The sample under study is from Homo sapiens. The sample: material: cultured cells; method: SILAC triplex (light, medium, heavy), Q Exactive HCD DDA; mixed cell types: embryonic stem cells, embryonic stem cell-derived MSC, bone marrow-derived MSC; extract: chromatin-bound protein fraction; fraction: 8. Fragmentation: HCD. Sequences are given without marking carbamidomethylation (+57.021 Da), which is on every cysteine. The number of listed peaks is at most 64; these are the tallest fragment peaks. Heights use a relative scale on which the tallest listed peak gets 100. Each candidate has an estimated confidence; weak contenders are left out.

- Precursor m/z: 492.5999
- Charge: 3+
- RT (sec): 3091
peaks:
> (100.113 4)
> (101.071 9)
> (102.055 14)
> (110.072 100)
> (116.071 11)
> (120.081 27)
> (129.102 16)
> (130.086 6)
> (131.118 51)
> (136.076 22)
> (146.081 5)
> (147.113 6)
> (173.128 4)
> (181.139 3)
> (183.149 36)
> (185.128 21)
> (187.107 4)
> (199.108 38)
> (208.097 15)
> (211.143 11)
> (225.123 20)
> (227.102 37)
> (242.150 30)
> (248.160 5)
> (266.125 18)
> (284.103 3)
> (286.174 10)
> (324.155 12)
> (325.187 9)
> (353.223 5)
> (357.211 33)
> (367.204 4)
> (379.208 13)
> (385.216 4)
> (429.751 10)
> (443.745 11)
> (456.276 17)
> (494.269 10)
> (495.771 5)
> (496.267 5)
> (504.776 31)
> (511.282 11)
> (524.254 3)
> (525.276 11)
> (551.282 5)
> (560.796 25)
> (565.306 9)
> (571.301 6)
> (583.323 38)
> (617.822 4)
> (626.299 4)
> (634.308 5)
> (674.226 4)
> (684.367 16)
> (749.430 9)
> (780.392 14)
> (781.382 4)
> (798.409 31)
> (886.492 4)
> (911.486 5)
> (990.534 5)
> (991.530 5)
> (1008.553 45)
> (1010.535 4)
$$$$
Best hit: LQPEPINTPTHTK, probability 0.99
Modified residues: none; Error: -0.1 ppm; Cleavages seen: 10 of 12; Protein's organism: Homo sapiens; Order not fixed by the main ion series: L1-Q2, P3-E4
What each peak is:
y1	147.113
y2	248.160
y3	385.216
y5	583.323
y6	684.367
y7	798.409
y8	911.486
y9	1008.553
y9^2+	504.776
y11^2+	617.822
b2	242.150
b5	565.306
b9	990.534
y1-H2O	129.102
y1-NH3	130.086
y2-NH3^2+	116.071
y3-H2O	367.204
y7-H2O	780.392
y7-NH3	781.382
y9-NH3	991.530
y9-H2O^2+	495.771
y9-NH3^2+	496.267
y10-NH3^2+	560.796
b2-NH3	225.123
PI-CO internal	183.149
TP internal	199.108
PI internal	211.143
PE internal	227.102
PEP internal	324.155
PIN internal	325.187
PEPIN internal	551.282
Q immonium	101.071
E immonium	102.055
H immonium	110.072